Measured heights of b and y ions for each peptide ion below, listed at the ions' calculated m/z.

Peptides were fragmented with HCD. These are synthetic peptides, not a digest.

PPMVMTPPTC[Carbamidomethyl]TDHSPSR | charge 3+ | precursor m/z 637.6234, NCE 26
175.119 6 y1
195.113 3 b2
292.151 20 y5^2+
326.153 4 b3
349.664 2 y6^2+
359.204 11 y3
400.188 6 y7^2+
425.222 12 b4
446.236 18 y4
480.204 11 y8^2+
556.262 8 b5
579.254 6 y10^2+
583.295 17 y5
627.780 100 y11^2+
657.310 26 b6
678.304 21 y12^2+
698.322 12 y6
733.317 14 b13^2+
743.824 15 y13^2+
776.833 8 b14^2+
793.359 24 y14^2+
799.369 12 y7
858.879 12 y15^2+
907.405 9 y16^2+
952.463 8 b9
959.400 7 y8
1157.500 8 y10
1254.553 8 y11
1328.568 5 b12

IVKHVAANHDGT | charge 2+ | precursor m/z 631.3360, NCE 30
213.160 24 b2
341.255 7 b3
429.173 29 y4
461.212 54 y9^2+
478.314 16 b4
485.783 24 b9^2+
525.260 97 y10^2+
543.216 14 y5
543.296 77 b10^2+
571.807 37 b11^2+
574.794 31 y11^2+
577.382 39 b5
648.419 15 b6
685.290 82 y7
719.456 10 b7
784.358 63 y8
833.499 13 b8
921.417 100 y9
970.558 8 b9
1049.512 28 y10

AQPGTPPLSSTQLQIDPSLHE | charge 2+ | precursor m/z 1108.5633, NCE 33
148.060 1 y1
200.103 24 b2
285.119 83 y2
297.156 5 b3
354.177 2 b4
398.203 12 y3
455.225 8 b5
485.235 5 y4
552.278 1 b6
582.288 100 y5
697.315 14 y6
762.414 1 b8
784.402 1 y14^2+
810.399 5 y7
832.928 3 y15^2+
849.446 1 b9
881.455 36 y16^2+
931.978 1 y17^2+
938.458 4 y8
1009.015 5 y19^2+
1051.542 6 y9
1179.600 2 y10
1280.648 3 y11
1367.680 5 y12
1454.712 6 y13
1567.796 2 y14
1664.849 6 y15
1761.902 11 y16

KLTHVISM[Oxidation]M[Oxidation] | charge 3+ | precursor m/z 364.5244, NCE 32
166.053 76 y1
240.650 14 b4^2+
242.186 4 b2
290.184 19 b5^2+
313.089 9 y2
343.234 7 b3
346.726 21 b6^2+
390.242 43 b7^2+
400.121 6 y3
480.293 100 b4
579.361 48 b5

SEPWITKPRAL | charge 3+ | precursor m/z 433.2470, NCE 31
132.102 2 y1
217.082 31 b2
228.650 4 y4^2+
343.221 4 y6^2+
399.763 7 y7^2+
456.293 53 y4
492.803 26 y8^2+
541.329 41 y9^2+
584.388 17 y5
685.436 100 y6
798.520 95 y7
984.599 23 y8

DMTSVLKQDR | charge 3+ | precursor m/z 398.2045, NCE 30
175.119 45 y1
209.606 1 y3^2+
247.075 14 b2
273.653 12 y4^2+
290.146 12 y2
330.195 35 y5^2+
379.730 31 y6^2+
418.204 62 y3
423.246 51 y7^2+
473.769 84 y8^2+
539.290 9 y9^2+
546.299 94 y4
659.383 100 y5
758.452 33 y6
845.484 12 y7
946.532 1 y8

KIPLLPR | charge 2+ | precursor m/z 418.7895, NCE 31
175.119 1 y1
242.186 6 b2
272.172 5 y2
298.200 29 y5^2+
354.742 1 y6^2+
385.256 9 y3
498.340 9 y4
595.393 100 y5
708.477 5 y6

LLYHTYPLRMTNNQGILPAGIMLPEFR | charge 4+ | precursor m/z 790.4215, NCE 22
175.119 2 y1
226.119 19 y3^2+
227.175 1 b2
274.645 11 y4^2+
322.187 5 y2
331.187 5 y5^2+
396.707 5 y6^2+
451.230 1 y3
453.249 2 y7^2+
481.760 1 y8^2+
527.298 1 b4
539.945 1 b13^3+
548.283 81 y4
565.805 100 y10^2+
582.631 4 b14^3+
601.638 19 b15^3+
622.347 19 y11^2+
628.345 2 b5
639.333 12 b16^3+
661.367 29 y5
677.028 9 b17^3+
695.371 1 b11^2+
709.379 2 b18^3+
720.047 1 y19^3+
733.058 2 b19^3+
752.065 8 b20^3+
752.392 14 b12^2+
789.760 9 b21^3+
790.092 14 y21^3+
791.409 61 b6
792.407 39 y6
809.414 3 b13^2+
833.440 3 b22^3+
871.134 1 b23^3+
873.443 3 b14^2+
901.954 30 b15^2+
905.491 5 y7
958.496 54 b16^2+
962.513 14 y8
1001.516 2 y18^2+
1001.545 2 b8
1015.038 73 b17^2+
1033.550 5 y9
1099.083 4 b19^2+
1127.594 25 b20^2+
1130.603 33 y10
1184.136 14 b21^2+
1184.635 21 y21^2+
1243.687 2 y11
1249.656 6 b22^2+
1306.198 1 b23^2+

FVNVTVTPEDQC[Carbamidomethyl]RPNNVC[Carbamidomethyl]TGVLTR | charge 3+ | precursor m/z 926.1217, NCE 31
175.119 9 y1
247.144 26 b2
276.167 1 y2
361.187 52 b3
389.251 3 y3
460.255 6 b4
488.319 1 y4
545.341 3 y5
561.303 6 b5
646.388 2 y6
660.372 2 b6
693.867 1 y12^2+
761.419 2 b7
773.870 3 b13^2+
773.883 3 y13^2+
806.419 3 y7
837.912 56 y14^2+
895.425 13 y15^2+
905.487 1 y8
959.947 3 y16^2+
1008.473 84 y17^2+
1058.997 65 y18^2+
1108.531 50 y19^2+
1159.055 100 y20^2+
1208.589 15 y21^2+
1230.600 14 b11
1230.626 14 y11
1265.610 28 y22^2+

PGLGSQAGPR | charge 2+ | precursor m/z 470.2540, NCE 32
155.081 80 b2
175.119 28 y1
268.166 21 b3
272.172 8 y2
325.187 10 b4
329.193 18 y3
400.230 8 y4
528.289 14 y5
540.278 5 b6
615.321 21 y6
672.342 89 y7
785.426 45 y8
842.448 100 y9

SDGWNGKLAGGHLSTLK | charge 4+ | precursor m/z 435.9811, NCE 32
147.113 100 y1
203.066 34 b2
260.197 19 y2
349.713 13 y6^2+
361.245 5 y3
378.224 4 y7^2+
406.735 14 y8^2+
432.586 11 y13^3+
442.253 15 y9^2+
448.277 19 y4
494.612 4 y14^3+
498.795 15 y10^2+
513.619 18 y15^3+
561.361 21 y5
562.843 4 y11^2+
591.354 19 y12^2+
648.375 29 y13^2+
755.441 5 y7
812.462 31 y8
883.500 31 y9
996.584 22 y10